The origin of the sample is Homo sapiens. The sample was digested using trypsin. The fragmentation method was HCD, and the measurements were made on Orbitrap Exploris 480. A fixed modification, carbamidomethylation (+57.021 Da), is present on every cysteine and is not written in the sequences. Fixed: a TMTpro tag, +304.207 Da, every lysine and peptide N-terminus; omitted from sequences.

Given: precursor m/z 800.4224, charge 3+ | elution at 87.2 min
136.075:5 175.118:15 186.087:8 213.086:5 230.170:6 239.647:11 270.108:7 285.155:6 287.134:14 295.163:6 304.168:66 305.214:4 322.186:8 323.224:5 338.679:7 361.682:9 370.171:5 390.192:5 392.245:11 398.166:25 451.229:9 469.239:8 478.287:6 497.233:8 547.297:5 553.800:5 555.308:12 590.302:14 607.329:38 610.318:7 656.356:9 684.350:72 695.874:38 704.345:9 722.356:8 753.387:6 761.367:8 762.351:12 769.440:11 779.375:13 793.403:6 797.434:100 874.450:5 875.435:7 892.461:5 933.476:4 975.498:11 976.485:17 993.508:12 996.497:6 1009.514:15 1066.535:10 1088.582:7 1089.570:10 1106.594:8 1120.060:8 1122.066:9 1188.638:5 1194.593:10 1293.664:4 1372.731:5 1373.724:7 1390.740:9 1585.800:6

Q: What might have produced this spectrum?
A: SYELPDGQVITIGN[+0.9840]ERFR
ID confidence: 99%

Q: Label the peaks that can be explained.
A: 136.075 -> imm. Y, 175.118 -> y1, 186.087 -> GQ internal, 213.086 -> PD internal, 239.647 -> y3(2+), 270.108 -> PDG internal, 285.155 -> GQV internal, 295.163 -> y4-18(2+), 304.168 -> y4(2+), 305.214 -> intact tag, 322.186 -> y2, 361.682 -> y5(2+), 390.192 -> y6(2+), 392.245 -> b1, 398.166 -> PDGQ internal, 478.287 -> y3, 497.233 -> PDGQV internal, 553.800 -> y9(2+), 555.308 -> b2, 590.302 -> y4-17, 607.329 -> y4, 610.318 -> PDGQVI internal, 656.356 -> a3, 684.350 -> b3, 695.874 -> y12(2+), 704.345 -> y5-18, 722.356 -> y5, 753.387 -> y13(2+), 761.367 -> y6-18, 762.351 -> y6-17, 769.440 -> a4, 779.375 -> y6, 793.403 -> y14-17(2+), 797.434 -> b4, 874.450 -> y7-18, 875.435 -> y7-17, 892.461 -> y7, 975.498 -> y8-18, 976.485 -> y8-17, 993.508 -> y8, 1009.514 -> b6, 1066.535 -> b7, 1088.582 -> y9-18, 1089.570 -> y9-17, 1106.594 -> y9, 1188.638 -> y10-17, 1194.593 -> b8, 1293.664 -> b9, 1372.731 -> y12-18, 1373.724 -> y12-17, 1390.740 -> y12, 1585.800 -> y14-17

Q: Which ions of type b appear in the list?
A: b1, b2, b3, b4, b6, b7, b8 and b9.

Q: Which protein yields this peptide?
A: Actin, cytoplasmic 2 (ACTG1, P63261), residues 239 to 256 (shared; other genes: 9).